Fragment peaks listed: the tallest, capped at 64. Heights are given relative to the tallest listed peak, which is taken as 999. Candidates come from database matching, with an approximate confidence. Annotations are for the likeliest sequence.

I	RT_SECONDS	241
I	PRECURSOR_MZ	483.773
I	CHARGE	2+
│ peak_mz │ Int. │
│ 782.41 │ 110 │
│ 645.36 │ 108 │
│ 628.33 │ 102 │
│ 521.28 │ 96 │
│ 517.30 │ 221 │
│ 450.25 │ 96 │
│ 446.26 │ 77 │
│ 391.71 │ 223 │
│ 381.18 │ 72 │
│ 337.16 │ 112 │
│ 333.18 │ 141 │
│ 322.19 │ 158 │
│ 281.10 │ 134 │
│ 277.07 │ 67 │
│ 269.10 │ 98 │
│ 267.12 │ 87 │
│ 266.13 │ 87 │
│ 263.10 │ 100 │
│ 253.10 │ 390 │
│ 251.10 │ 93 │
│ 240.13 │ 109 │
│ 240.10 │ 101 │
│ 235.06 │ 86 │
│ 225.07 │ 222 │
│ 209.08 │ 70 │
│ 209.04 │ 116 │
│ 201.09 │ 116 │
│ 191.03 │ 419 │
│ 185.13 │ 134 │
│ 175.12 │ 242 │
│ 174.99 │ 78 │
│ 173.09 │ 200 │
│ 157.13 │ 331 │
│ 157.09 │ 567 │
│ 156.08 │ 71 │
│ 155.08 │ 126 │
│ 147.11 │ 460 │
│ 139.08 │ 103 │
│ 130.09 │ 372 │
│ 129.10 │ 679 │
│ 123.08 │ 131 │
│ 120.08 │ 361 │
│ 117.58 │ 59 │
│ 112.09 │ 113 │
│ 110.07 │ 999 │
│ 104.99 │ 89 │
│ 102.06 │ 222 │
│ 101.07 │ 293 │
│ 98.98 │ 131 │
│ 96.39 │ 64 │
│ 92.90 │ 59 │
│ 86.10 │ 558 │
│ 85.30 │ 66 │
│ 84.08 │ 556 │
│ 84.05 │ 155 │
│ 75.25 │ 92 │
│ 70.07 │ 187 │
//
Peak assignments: Imm-H (110.07), y1-H2O (129.10), Imm-L/I (86.10), Imm-K-NH3 (84.08), y1 (147.11), y1-NH3 (130.09), a2 (157.13), Imm-Q (101.07), y7++ (391.71), Imm-E (102.06), y5 (517.30), b3 (322.19), Imm-E-H2O (84.05), y3 (333.18), b2 (185.13), int. HQA (337.16), y7 (782.41), y6 (645.36), y6-NH3 (628.33), b4 (450.25), b5 (521.28), y4 (446.26)
Candidate peptides: {"ALHQALGEK": "almost certain"}
Mods: none
Formula: C42H71N13O13
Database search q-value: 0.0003
Protein: Imidazoleglycerol-phosphate dehydratase (hisB, A0A0K2G8G2)

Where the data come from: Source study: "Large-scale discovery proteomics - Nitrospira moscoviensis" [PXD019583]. The sample was sourced from Nitrospira moscoviensis. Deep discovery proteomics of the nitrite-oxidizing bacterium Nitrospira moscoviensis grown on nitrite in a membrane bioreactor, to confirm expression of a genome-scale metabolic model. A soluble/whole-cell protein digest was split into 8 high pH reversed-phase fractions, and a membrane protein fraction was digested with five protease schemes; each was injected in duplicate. Sample conditions: strain: M-1; genome: NZ_CP011801.1; material: cells; medium: NOB mineral salts medium with nitrite; setting: membrane bioreactor, steady state; extract: membrane protein fraction (DDM solubilised). Cleavage enzyme: trypsin. Instrument for these spectra: Q Exactive.